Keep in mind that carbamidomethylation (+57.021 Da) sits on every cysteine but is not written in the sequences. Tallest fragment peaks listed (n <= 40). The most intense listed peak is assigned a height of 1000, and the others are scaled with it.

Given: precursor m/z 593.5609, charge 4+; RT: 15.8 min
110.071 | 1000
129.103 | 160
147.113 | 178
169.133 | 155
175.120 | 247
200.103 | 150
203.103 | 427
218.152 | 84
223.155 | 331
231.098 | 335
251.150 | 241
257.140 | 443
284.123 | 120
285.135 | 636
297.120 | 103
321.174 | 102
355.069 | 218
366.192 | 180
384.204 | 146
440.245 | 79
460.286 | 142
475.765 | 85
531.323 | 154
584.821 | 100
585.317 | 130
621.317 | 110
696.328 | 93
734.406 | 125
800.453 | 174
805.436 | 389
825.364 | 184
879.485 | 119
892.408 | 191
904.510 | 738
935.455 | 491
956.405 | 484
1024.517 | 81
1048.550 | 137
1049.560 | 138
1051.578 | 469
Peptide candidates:
- KPVTEAQSCHLAVAPNHAVVSR | 0.60
Peak annotations: {"175.120": "y1", "460.286": "y4", "531.323": "y5", "879.485": "y8", "440.245": "y8 2+", "475.765": "y9 2+", "110.071": "imm(H)"}

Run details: Sample origin: Bos taurus. Protease: trypsin. Instrument: Q Exactive HF, HCD.